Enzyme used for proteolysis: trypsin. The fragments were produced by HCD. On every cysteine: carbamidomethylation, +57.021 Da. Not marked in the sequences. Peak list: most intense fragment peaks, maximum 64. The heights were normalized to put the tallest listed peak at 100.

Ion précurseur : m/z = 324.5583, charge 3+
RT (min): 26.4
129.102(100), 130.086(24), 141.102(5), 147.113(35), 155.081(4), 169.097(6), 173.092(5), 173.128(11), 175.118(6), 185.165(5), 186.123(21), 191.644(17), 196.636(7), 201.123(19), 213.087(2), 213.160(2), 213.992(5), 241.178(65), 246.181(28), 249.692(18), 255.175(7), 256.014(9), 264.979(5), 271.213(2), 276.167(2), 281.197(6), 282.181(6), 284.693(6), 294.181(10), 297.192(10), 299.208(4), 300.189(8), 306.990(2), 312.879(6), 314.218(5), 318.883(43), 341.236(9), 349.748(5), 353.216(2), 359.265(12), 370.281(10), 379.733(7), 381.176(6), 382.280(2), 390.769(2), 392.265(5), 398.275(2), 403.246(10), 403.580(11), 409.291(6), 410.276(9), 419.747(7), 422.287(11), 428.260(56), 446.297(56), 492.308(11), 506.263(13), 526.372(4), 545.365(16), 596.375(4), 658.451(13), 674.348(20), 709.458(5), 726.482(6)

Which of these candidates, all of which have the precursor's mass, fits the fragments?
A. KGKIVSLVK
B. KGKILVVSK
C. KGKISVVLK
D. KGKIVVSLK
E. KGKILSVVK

Option A.

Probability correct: 99%
Labelled peaks:
* 129.102 = y1-H2O
* 130.086 = y1-NH3
* 147.113 = y1
* 169.097 = b2-NH3
* 186.123 = b2
* 246.181 = y2
* 255.175 = b5-NH3++
* 282.181 = internal IVS-H2O
* 297.192 = b3-NH3
* 299.208 = internal GKI
* 300.189 = internal IVS
* 314.218 = b3
* 318.883 = p-NH3+++
* 359.265 = y3
* 398.275 = internal GKIV
* 409.291 = b4-H2O
* 410.276 = b4-NH3
* 422.287 = y8++
* 446.297 = y4
* 526.372 = b5
* 545.365 = y5
* 596.375 = b6-NH3
* 658.451 = y6
* 709.458 = b7-NH3
* 726.482 = b7